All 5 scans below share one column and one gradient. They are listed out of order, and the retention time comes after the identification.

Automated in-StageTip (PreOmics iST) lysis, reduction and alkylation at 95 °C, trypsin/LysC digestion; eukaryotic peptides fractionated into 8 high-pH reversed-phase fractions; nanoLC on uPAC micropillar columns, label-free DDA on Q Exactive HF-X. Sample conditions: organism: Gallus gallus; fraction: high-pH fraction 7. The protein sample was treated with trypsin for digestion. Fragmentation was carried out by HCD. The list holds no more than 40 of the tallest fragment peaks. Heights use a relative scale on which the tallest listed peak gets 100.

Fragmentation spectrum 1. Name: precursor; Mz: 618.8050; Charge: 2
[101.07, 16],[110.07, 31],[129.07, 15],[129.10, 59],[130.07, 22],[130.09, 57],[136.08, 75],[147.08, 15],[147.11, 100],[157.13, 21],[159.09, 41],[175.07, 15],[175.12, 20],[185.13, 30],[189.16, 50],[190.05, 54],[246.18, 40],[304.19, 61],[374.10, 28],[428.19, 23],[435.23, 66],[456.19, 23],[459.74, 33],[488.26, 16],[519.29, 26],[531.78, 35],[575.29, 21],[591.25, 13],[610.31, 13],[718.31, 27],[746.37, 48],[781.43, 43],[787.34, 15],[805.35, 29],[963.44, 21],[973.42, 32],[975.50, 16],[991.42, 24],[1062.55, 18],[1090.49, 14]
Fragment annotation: 110.07 imm. H | 129.10 y1-H2O | 130.09 y1-NH3 | 136.08 imm. Y | 147.08 a2 | 147.11 y1 | 159.09 imm. W | 175.07 b2 | 246.18 y2 | 428.19 a5 | 456.19 b5 | 459.74 y7++ | 488.26 y8++ | 519.29 y4 | 531.78 y9++ | 575.29 y10++ | 718.31 b7 | 781.43 y6 | 787.34 b8-H2O | 805.35 b8 | 963.44 a9 | 973.42 b9-H2O | 975.50 y8 | 991.42 b9 | 1062.55 y9 | 1090.49 b10
Likeliest peptide: SSSGHYVSWVK (high, 99%)
RT: 65.7 min

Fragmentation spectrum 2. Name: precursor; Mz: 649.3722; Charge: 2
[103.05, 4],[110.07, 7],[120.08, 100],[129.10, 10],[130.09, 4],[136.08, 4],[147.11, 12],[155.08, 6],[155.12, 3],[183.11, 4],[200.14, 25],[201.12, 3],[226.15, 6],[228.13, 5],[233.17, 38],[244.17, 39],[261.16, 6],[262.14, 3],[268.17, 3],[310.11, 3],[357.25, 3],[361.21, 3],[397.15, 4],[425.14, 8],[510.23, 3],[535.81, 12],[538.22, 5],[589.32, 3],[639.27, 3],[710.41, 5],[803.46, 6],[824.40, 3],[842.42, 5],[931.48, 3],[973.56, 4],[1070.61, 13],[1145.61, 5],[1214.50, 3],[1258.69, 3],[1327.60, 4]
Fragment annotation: 129.10 y1-H2O | 130.09 y1-NH3 | 147.11 y1 | 200.14 a2 | 228.13 b2 | 262.14 y2 | 268.17 internal IPG | 361.21 y3 | 535.81 y10++ | 589.32 y5 | 803.46 y7 | 973.56 y9 | 1070.61 y10
Likeliest peptide: NIPGITLLDVN(+0.98)K (fairly high, 95%)
RT: 159.4 min

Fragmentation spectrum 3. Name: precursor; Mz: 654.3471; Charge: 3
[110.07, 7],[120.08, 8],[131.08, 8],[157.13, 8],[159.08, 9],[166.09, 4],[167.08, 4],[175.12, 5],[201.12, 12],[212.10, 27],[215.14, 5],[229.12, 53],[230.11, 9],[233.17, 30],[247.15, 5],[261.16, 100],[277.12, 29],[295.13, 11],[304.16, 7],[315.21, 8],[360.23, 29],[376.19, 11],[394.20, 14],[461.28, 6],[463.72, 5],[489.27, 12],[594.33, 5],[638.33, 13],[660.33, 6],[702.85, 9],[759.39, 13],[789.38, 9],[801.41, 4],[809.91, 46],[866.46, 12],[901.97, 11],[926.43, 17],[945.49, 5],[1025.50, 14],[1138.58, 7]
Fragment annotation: 110.07 imm. H | 131.08 a2 | 159.08 b2 | 175.12 y1 | 212.10 b3-H2O | 215.14 internal IT | 230.11 b3 | 304.16 y2 | 463.72 y7++ | 638.33 y10++ | 660.33 y5 | 702.85 y11++ | 759.39 y12++ | 789.38 y6 | 801.41 y13-NH3++ | 809.91 y13++ | 866.46 y14++ | 901.97 y15++ | 926.43 y7 | 945.49 y16++ | 1025.50 y8 | 1138.58 y9
Likeliest peptide: ASAITLEHLVHELNEER (fairly high, 90%)
RT: 148.1 min

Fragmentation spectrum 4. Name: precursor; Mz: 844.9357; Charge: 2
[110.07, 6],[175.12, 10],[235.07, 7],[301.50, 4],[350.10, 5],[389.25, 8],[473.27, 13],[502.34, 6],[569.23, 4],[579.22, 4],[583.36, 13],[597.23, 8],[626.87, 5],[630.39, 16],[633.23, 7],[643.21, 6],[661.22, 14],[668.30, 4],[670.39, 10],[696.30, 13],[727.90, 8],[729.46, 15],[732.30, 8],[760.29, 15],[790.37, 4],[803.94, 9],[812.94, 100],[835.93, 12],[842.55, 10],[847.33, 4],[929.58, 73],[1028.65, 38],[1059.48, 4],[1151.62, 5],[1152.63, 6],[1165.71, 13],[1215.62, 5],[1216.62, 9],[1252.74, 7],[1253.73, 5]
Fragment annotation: 110.07 imm. H | 175.12 y1 | 235.07 b2 | 350.10 b3 | 389.25 y3 | 502.34 y4 | 583.36 y10++ | 597.23 b6-CH4SO | 626.87 y11++ | 630.39 y5 | 633.23 a6 | 643.21 b6-H2O | 661.22 b6 | 670.39 y12++ | 696.30 b7-CH4SO | 727.90 y13++ | 729.46 y6 | 732.30 a7 | 760.29 b7 | 812.94 precursor-CH4SO++ | 835.93 precursor-H2O++ | 842.55 y7 | 847.33 b8 | 929.58 y8 | 1028.65 y9 | 1059.48 b10 | 1165.71 y10 | 1252.74 y11
Likeliest peptide: SM(+15.99)DSSHVSLVQLTLR (high, 99%)
RT: 122.2 min

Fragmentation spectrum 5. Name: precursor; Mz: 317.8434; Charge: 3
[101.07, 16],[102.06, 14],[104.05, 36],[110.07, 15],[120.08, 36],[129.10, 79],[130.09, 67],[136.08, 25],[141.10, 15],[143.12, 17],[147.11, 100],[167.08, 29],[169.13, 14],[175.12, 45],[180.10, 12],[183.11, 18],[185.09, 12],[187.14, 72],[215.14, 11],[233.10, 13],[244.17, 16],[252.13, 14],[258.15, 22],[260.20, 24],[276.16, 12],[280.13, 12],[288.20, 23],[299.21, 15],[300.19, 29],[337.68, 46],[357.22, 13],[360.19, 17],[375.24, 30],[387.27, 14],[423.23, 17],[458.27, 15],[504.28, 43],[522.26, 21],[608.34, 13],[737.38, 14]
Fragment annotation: 102.06 imm. E | 120.08 imm. F | 129.10 y1-H2O | 130.09 y1-NH3 | 147.11 y1 | 187.14 a2 | 215.14 b2 | 258.15 y2-H2O | 276.16 y2 | 360.19 y5-H2O++ | 423.23 y3 | 608.34 y4 | 737.38 y5
Likeliest peptide: TIEK(+57.02)FEK (fairly high, 90%)
RT: 31.7 min